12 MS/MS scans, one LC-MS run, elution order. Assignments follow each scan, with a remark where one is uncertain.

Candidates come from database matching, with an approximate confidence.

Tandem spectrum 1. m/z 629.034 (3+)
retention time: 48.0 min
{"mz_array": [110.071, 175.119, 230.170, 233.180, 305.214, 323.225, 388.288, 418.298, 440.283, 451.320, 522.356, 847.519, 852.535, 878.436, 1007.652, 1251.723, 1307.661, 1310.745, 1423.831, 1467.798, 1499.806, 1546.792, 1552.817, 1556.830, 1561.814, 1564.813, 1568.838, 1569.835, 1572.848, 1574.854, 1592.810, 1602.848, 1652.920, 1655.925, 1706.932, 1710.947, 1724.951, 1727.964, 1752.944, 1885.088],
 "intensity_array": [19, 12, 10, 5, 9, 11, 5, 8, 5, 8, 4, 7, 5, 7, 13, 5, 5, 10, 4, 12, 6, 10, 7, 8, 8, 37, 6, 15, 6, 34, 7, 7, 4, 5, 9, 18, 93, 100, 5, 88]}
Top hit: [TMTpro]-LSEEDK[TMTpro]LTVSR
Conf.: moderate, 80%
Alternative assignments: none close
Peaks accounted for: 175.119 is y1 +R, 1007.652 is y6, 1251.723 is y8 +ED, 1467.798 is y10 +SE, 418.298 is b1 +[TMTpro]-L, 878.436 is b5, 1310.745 is b6 +K[TMTpro], 1423.831 is b7 +L, 1885.088 is precursor, 305.214 is whole tag

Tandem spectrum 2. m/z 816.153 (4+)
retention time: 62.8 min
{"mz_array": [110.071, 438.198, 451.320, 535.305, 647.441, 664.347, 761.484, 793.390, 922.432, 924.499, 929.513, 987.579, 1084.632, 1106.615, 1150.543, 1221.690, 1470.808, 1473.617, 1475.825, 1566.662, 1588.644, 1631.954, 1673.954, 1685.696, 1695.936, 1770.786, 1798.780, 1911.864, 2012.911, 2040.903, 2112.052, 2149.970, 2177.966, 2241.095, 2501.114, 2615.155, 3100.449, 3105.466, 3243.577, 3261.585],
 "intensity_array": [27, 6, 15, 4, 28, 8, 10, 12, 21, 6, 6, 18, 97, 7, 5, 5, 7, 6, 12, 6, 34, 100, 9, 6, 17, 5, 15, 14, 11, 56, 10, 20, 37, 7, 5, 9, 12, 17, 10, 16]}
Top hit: [TMTpro]-TEEEEVEGEDDPILEHPPENPVK[TMTpro] with a sodium ion in place of a proton (+21.982 Da) (unlocalised)
Conf.: high, 90%
Alternative assignments: none close
Peaks accounted for: 451.320 is y1 +K[TMTpro], 647.441 is y3 +PV, 761.484 is y4 +N, 987.579 is y6 +PE, 1084.632 is y7 +P, 1221.690 is y8 +H, 1673.954 is y12, 2112.052 is y16, 2241.095 is y17 +E, 535.305 is b2 +[TMTpro]-TE, 664.347 is b3 +E, 793.390 is b4 +E, 922.432 is b5 +E, 1150.543 is b7 +VE, 1473.617 is b10 +GED[Cation:Na], 1588.644 is b11 +D, 1685.696 is b12 +P, 1798.780 is b13 +I, 1911.864 is b14 +L, 2040.903 is b15 +E, 2177.966 is b16 +H, 2501.114 is b19 +PPE, 2615.155 is b20 +N, 1770.786 is a13, 2012.911 is a15, 2149.970 is a16, 3261.585 is precursor, 438.198 is int PPEN, 110.071 is immonium H

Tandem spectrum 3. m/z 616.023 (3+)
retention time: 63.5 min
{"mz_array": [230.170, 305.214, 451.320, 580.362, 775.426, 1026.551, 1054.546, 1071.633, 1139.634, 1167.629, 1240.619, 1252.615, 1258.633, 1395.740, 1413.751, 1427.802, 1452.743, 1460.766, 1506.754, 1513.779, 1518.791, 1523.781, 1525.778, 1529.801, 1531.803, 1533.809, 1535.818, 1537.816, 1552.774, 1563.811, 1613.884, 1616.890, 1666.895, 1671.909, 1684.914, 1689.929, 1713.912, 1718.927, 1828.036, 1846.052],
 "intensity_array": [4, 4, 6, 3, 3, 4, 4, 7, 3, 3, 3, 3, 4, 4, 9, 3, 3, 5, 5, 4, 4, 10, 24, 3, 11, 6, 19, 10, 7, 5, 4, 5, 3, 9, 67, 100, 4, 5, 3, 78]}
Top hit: no peptide assigned

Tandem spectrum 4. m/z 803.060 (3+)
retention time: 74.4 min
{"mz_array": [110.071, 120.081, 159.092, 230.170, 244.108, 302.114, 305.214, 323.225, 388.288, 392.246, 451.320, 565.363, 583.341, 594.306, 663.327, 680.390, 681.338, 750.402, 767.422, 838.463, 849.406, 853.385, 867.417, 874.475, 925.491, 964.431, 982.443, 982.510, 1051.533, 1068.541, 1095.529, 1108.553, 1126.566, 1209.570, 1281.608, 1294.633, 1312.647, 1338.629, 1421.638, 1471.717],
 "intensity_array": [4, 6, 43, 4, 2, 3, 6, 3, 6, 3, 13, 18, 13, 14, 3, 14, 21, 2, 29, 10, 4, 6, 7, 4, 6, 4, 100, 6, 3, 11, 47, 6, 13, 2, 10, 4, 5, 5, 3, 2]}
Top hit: [TMTpro]-SSDSWDIWGSGSASN[Deamidated]NK[TMTpro]
Conf.: high, 95%
Alternative assignments: none close
Monoisotopic mass: 2406.1585 Da
Peaks accounted for: 451.320 is y1 +K[TMTpro], 565.363 is y2 +N, 680.390 is y3 +N[Deamidated], 767.422 is y4 +S, 838.463 is y5 +A, 925.491 is y6 +S, 982.510 is y7 +G, 1126.566 is y9 +GS, 1312.647 is y10 +W, 392.246 is b1 +[TMTpro]-S, 594.306 is b3 +SD, 681.338 is b4 +S, 867.417 is b5 +W, 982.443 is b6 +D, 1095.529 is b7 +I, 1281.608 is b8 +W, 1338.629 is b9 +G, 750.402 is y4-NH3, 1051.533 is y8-H2O, 1108.553 is y9-H2O, 1294.633 is y10-H2O, 663.327 is b4-H2O, 849.406 is b5-H2O, 964.431 is b6-H2O, 244.108 is int WG, 302.114 is int WD, 159.092 is immonium W, 305.214 is whole tag

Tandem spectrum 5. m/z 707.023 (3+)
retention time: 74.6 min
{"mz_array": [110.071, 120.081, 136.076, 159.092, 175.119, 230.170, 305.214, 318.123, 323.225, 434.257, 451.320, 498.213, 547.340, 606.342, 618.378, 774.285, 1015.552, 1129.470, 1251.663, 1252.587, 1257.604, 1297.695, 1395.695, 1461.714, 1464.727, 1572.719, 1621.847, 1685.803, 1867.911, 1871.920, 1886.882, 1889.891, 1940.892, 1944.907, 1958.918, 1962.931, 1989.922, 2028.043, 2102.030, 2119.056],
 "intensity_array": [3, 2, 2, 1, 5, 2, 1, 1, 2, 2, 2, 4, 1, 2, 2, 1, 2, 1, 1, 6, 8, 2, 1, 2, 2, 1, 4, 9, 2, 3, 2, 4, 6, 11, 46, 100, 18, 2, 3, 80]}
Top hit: unassigned

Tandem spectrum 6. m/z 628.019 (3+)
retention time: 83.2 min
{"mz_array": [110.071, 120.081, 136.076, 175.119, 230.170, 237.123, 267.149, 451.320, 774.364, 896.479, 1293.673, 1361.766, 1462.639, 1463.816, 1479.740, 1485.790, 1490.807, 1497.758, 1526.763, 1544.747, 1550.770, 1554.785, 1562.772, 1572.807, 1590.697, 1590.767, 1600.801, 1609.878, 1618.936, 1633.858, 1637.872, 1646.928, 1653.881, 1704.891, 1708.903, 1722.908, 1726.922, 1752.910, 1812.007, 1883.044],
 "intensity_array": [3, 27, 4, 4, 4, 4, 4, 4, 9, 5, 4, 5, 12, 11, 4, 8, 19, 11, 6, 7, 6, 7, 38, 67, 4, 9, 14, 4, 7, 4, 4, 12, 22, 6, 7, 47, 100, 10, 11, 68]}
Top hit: [TMTpro]-EK[TMTpro]LEATITEFA and a sodium ion in place of a proton (+21.982 Da), position not fixed by the fragments
Conf.: low, 40%
Alternative assignments: none close
Peaks accounted for: 237.123 is y2 +FA, 774.364 is y7, 120.081 is immonium F

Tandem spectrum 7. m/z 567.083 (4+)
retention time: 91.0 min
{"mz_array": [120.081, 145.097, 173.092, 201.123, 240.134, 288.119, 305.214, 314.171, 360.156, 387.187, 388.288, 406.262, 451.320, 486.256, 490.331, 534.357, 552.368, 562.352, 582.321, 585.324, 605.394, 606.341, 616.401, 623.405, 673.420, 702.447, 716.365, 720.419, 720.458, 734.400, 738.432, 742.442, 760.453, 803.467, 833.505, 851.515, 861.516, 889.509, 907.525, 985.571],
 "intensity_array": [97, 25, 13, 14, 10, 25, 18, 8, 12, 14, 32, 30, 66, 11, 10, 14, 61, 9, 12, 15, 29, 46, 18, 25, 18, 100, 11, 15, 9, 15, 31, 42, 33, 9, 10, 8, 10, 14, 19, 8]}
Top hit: unidentified

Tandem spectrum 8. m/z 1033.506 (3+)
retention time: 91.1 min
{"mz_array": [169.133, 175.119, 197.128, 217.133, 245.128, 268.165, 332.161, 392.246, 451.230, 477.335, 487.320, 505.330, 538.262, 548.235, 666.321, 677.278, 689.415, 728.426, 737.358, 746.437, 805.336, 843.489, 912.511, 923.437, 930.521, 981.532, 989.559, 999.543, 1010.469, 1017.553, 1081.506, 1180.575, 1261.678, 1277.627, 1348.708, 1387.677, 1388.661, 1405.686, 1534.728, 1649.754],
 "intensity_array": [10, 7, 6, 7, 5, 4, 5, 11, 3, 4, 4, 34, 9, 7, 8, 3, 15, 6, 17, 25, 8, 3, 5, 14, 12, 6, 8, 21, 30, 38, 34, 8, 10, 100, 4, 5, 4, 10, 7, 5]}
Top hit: [TMTpro]-SLPSGPSSPFSTDEQPVASWAQSFER
Conf.: very high, 99%
Alternative assignments: none close
Monoisotopic mass: 3097.4953 Da
Peaks accounted for: 175.119 is y1 +R, 451.230 is y3 +FE, 538.262 is y4 +S, 666.321 is y5 +Q, 737.358 is y6 +A, 923.437 is y7 +W, 1010.469 is y8 +S, 1081.506 is y9 +A, 1180.575 is y10 +V, 1277.627 is y11 +P, 1405.686 is y12 +Q, 1534.728 is y13 +E, 1649.754 is y14 +D, 392.246 is b1 +[TMTpro]-S, 505.330 is b2 +L, 689.415 is b4 +PS, 746.437 is b5 +G, 843.489 is b6 +P, 930.521 is b7 +S, 1017.553 is b8 +S, 1261.678 is b10 +PF, 1348.708 is b11 +S, 1387.677 is y12-H2O, 1388.661 is y12-NH3, 487.320 is b2-H2O, 728.426 is b5-H2O, 912.511 is b7-H2O, 999.543 is b8-H2O, 477.335 is a2, 989.559 is a8, 169.133 is int PV-CO, 197.128 is int PV, 217.133 is int PF-CO, 245.128 is int PF, 268.165 is int PVA, 332.161 is int SPF, 548.235 is int PFSTD, 677.278 is int PFSTDE

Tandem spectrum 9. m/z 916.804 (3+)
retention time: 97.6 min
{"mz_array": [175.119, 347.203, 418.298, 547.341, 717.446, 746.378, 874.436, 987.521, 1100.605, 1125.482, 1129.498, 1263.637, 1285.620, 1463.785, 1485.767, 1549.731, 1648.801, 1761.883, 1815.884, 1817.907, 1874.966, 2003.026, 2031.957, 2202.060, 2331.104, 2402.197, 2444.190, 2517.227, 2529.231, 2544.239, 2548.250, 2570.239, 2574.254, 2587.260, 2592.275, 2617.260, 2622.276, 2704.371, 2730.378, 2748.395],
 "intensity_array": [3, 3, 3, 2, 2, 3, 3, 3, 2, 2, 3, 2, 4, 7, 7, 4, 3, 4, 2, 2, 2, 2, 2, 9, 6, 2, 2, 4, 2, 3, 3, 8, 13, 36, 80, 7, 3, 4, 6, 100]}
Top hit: [TMTpro]-LEGLSENTDYTVLLQAAQEATR and a sodium ion in place of a proton (+21.982 Da), position not fixed by the fragments
Conf.: high, 90%
Alternative assignments: none close
Peaks accounted for: 175.119 is y1 +R, 347.203 is y3 +AT, 746.378 is y7, 874.436 is y8 +Q, 987.521 is y9 +L, 1100.605 is y10 +L, 1463.785 is y13 +YTV, 1815.884 is y16 +NTD[Cation:Na], 2031.957 is y18 +SE, 2202.060 is y20 +GL, 2331.104 is y21 +E, 418.298 is b1 +[TMTpro]-L, 547.341 is b2 +E, 717.446 is b4 +GL, 1285.620 is b9, 1549.731 is b11 +YT, 1648.801 is b12 +V, 1761.883 is b13 +L, 1874.966 is b14 +L, 2003.026 is b15 +Q, 2402.197 is b19, 2748.395 is precursor

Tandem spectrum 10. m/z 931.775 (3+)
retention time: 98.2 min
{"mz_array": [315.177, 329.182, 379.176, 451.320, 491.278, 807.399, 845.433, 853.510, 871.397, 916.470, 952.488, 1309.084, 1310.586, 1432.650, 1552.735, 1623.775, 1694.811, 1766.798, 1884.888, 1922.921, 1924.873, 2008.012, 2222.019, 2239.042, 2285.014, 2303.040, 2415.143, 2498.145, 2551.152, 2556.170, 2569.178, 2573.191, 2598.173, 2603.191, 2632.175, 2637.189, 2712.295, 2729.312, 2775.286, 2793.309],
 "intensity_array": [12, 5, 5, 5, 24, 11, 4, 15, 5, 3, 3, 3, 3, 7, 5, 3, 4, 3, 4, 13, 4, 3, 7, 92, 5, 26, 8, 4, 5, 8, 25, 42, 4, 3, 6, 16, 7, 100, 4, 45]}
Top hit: no peptide assigned

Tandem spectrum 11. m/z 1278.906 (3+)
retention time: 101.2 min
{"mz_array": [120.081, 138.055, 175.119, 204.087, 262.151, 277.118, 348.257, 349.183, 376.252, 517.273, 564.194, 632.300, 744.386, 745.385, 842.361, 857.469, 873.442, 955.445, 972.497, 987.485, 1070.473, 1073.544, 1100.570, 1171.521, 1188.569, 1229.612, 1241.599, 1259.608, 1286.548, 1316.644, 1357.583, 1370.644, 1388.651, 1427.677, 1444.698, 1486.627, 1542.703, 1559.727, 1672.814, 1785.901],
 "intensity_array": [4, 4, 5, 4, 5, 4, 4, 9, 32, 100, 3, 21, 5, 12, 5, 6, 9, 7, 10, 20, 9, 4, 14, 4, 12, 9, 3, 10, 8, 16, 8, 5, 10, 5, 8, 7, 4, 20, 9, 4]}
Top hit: [TMTpro]-APSS[Phospho]DLDTDAEGDDFELLDQSELNQLDPASSR
Conf.: low, 50%
Alternative assignments: [TMTpro]-APS[Phospho]SDLDTDAEGDDFELLDQSELNQLDPASSR (low, 45%)
Peaks accounted for for the first candidate: 175.119 is y1 +R, 262.151 is y2 +S, 349.183 is y3 +S, 517.273 is y5 +PA, 632.300 is y6 +D, 745.385 is y7 +L, 873.442 is y8 +Q, 987.485 is y9 +N, 1100.570 is y10 +L, 1229.612 is y11 +E, 1316.644 is y12 +S, 1444.698 is y13 +Q, 1559.727 is y14 +D, 1672.814 is y15 +L, 1785.901 is y16 +L, 376.252 is b1 +[TMTpro]-A, 842.361 is b5, 955.445 is b6 +L, 1070.473 is b7 +D, 1171.521 is b8 +T, 1286.548 is b9 +D, 1357.583 is b10 +A, 1486.627 is b11 +E, 1427.677 is y13-NH3, 1542.703 is y14-NH3, 744.386 is b5-H3PO4, 857.469 is b6-H3PO4, 972.497 is b7-H3PO4, 1073.544 is b8-H3PO4, 1188.569 is b9-H3PO4, 1259.608 is b10-H3PO4, 1388.651 is b11-H3PO4, 348.257 is a1, 277.118 is int FE, 120.081 is immonium F

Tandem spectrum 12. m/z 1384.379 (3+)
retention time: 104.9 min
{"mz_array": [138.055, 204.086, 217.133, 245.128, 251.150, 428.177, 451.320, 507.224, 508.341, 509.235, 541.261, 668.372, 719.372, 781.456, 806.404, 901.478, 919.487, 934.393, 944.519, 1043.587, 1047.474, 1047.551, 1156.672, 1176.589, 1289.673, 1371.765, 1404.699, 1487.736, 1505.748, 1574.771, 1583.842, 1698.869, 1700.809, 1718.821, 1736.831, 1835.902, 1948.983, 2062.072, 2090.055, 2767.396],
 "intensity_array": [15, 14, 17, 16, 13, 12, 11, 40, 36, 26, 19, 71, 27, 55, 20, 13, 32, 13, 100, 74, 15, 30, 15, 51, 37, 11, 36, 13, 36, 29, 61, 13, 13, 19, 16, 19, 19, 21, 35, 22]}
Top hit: HLEEPLSLQELDTSSGVLLPFFDPDTNIVYLC[Carbamidomethyl]GK[TMTpro]
Conf.: very high, 99%
Alternative assignments: none close
Monoisotopic mass: 4150.1145 Da
Peaks accounted for: 451.320 is y1 +K[TMTpro], 508.341 is y2 +G, 668.372 is y3 +C[Carbamidomethyl], 781.456 is y4 +L, 944.519 is y5 +Y, 1043.587 is y6 +V, 1156.672 is y7 +I, 1371.765 is y9 +TN, 1583.842 is y11 +PD, 1698.869 is y12 +D, 2090.055 is y15 +PFF, 251.150 is b2 +HL, 509.235 is b4 +EE, 719.372 is b6 +PL, 806.404 is b7 +S, 919.487 is b8 +L, 1047.551 is b9 +Q, 1176.589 is b10 +E, 1289.673 is b11 +L, 1404.699 is b12 +D, 1505.748 is b13 +T, 1736.831 is b16 +SSG, 1835.902 is b17 +V, 1948.983 is b18 +L, 2062.072 is b19 +L, 901.478 is b8-H2O, 1487.736 is b13-H2O, 1574.771 is b14-H2O, 1718.821 is b16-H2O, 217.133 is int PF-CO, 245.128 is int PF, 428.177 is int PDTN, 507.224 is int PFFD, 541.261 is int PDTNI

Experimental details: This one is from Rattus norvegicus. The sample: material: hippocampus; time: young adult (8 weeks old at start); tmt mix: ethanol gavage and water gavage rats; fraction: 24. Proteins were digested with trypsin. Measured on Q Exactive HF.